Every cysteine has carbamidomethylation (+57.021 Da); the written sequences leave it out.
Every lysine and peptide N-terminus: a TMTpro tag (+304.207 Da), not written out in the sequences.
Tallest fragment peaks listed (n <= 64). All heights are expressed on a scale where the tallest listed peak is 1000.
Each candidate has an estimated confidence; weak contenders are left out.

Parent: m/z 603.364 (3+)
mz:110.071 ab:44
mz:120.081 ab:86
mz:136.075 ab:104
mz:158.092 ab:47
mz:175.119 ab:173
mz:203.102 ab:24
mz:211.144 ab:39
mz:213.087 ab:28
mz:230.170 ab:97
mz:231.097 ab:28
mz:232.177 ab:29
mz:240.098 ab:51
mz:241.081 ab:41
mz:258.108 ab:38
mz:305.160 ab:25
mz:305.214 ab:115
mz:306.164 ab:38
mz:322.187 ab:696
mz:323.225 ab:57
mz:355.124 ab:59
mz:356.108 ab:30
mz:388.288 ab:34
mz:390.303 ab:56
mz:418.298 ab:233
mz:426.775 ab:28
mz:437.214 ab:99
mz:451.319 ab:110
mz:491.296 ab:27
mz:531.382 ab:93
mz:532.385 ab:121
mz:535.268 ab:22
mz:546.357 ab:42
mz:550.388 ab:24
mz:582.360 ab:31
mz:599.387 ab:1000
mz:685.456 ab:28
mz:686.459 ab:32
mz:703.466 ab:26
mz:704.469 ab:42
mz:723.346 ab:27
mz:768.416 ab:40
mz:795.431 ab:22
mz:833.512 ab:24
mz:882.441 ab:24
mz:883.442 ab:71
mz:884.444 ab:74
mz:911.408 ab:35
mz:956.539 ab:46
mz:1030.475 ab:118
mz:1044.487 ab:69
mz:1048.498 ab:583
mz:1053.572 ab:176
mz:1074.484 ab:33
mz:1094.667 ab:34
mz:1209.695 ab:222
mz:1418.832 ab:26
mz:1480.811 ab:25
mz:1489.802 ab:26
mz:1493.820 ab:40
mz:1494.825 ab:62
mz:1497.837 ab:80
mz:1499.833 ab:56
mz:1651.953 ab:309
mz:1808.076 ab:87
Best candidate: KDELDPLLTR
Match confidence: very high
Modifications: only the fixed ones
Elemental formula: C68[13C]14H140N16[15N]4O24
Theoretical neutral mass: 1807.0700 Da
Intensity explained: 29%
Cleavages seen: 5 of 9
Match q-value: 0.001
Measured neutral mass: 1807.070 Da
Peak assignments: 599.387 [y5]; 1209.695 [b5]; 175.119 [y1]; 305.214 [tag ion]; 1808.076 [precursor]; 158.092 [y1-NH3]; 956.539 [y8]; 1094.667 [b4]; 582.360 [y5-NH3]; 426.775 [b2(2+)]; 491.296 [b3(2+)]

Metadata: The biological material was derived from Mus musculus. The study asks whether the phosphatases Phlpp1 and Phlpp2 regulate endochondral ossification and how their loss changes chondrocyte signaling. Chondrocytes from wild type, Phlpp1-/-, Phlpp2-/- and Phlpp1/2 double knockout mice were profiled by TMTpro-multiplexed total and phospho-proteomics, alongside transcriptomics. Recorded for this sample: material: chondrocytes; extract: total protein (unenriched); fraction: 03. Proteins were digested with trypsin. For these measurements the instrument was Orbitrap Fusion Lumos.